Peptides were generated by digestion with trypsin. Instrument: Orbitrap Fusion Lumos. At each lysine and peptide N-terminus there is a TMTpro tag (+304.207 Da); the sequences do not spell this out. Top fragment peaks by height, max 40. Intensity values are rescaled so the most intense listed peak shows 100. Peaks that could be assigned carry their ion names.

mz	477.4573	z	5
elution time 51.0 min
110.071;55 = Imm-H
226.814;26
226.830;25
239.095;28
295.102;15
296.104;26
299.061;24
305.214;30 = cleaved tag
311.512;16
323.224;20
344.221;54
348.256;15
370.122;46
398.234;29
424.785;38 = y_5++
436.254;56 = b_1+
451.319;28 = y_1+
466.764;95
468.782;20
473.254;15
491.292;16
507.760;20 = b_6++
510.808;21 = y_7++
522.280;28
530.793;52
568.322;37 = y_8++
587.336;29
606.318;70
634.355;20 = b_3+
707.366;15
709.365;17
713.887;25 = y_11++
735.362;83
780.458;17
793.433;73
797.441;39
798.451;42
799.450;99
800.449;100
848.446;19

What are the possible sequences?
MPTHWGPHDGDAGIRK (99%)

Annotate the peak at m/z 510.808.
Peak at m/z 510.808, assigned y_7++: the last 7 residues (GDAGIRK), charge 2+.

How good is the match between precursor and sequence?
Error -0.5 ppm vs. calculated m/z 477.4575.